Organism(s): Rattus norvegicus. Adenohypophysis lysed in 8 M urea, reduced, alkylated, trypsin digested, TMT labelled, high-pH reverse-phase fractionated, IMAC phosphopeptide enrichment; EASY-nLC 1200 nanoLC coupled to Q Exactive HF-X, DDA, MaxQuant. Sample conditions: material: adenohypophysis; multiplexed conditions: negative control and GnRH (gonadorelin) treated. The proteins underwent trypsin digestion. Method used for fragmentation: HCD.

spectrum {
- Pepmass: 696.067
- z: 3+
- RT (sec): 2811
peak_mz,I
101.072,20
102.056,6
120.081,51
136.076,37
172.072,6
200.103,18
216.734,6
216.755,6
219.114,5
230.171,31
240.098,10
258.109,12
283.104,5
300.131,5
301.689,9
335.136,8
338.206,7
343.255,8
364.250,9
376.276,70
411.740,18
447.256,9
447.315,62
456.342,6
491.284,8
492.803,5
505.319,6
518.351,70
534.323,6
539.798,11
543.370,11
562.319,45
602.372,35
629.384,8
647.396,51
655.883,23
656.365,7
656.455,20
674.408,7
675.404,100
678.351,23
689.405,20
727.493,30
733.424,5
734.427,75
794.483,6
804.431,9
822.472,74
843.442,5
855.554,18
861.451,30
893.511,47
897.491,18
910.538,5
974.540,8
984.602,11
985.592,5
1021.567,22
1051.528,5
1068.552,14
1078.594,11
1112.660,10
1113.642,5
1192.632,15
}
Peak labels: 376.276 y1 +K(tmt); 505.319 y2 +E; 602.372 y3 +P; 301.689 y3(2+); 689.405 y4 +S; 804.431 y5 +D; 861.451 y6 +G; 974.540 y7 +I; 343.255 b1 +(tmt)-I; 456.342 b2 +L; 543.370 b3 +S; 656.455 b4 +L; 727.493 b5 +A; 855.554 b6 +Q; 984.602 b7 +E; 1112.660 b8 +Q; 843.442 y6-18; 101.072 immonium Q; 102.056 immonium E; 230.171 tag ion
Best candidate: (tmt)-ILSLAQEQIGDSPEK(tmt) (prob. 0.99)
Modifications: a TMT 6/10/11-plex tag on the N-terminus and a TMT 6/10/11-plex tag on K15
Formula: C86[13C]8H158N20[15N]2O30
Calculated monoisotopic mass: 2085.1723 Da
Matched intensity: 28%
Backbone bonds with an ion: 14 of 14
Residues whose order the peaks leave open: none
Probable second peptide in the scan: (tmt)-FNALFAQGNYSEAAK(tmt)/3 at m/z 697.04, with 447.315 y2; 491.284 b2; 518.351 y3; 562.319 b3; 647.396 y4; 675.404 b4; 734.427 y5; 822.472 b5; 893.511 b6; 897.491 y6; 1021.567 b7; 1068.552 y8; 1078.594 b8; 1192.632 b9